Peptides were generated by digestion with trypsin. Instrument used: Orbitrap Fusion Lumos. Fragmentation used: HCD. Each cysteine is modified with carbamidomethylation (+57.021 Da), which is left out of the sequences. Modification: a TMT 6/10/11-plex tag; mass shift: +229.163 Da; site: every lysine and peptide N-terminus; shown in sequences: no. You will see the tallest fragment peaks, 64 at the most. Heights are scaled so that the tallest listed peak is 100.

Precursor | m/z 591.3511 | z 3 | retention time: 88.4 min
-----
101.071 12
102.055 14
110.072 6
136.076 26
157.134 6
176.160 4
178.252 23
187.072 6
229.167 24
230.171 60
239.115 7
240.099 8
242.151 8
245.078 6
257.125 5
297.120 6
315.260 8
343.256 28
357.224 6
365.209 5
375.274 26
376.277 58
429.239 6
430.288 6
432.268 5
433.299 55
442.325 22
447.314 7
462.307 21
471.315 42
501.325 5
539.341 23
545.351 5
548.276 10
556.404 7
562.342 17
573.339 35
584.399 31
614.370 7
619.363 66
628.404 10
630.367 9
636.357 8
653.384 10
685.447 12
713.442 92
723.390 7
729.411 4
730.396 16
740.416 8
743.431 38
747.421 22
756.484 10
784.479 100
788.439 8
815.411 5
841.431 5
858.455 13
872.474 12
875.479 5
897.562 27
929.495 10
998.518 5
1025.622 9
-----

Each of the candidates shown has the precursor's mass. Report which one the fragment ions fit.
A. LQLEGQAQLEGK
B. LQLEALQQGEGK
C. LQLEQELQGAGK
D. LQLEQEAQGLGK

Pick B, LQLEALQQGEGK. For the b and y ions, the match counts are 7 for A, 13 for B, 6 for C and 6 for D.

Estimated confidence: 99%
Fragment ions:
m/z 101.071: immonium Q
m/z 102.055: immonium E
m/z 187.072: int GE
m/z 230.171: tag ion
m/z 242.151: int QL
m/z 257.125: int QQ
m/z 315.260: a1
m/z 343.256: b1
m/z 365.209: y5-18(2+)
m/z 376.277: y1
m/z 429.239: y6-18(2+)
m/z 433.299: y2
m/z 471.315: b2
m/z 556.404: a3
m/z 562.342: y3
m/z 584.399: b3
m/z 619.363: y4
m/z 685.447: a4
m/z 713.442: b4
m/z 729.411: y5-18
m/z 730.396: y5-17
m/z 747.421: y5
m/z 756.484: a5
m/z 784.479: b5
m/z 858.455: y6-17
m/z 875.479: y6
m/z 897.562: b6
m/z 1025.622: b7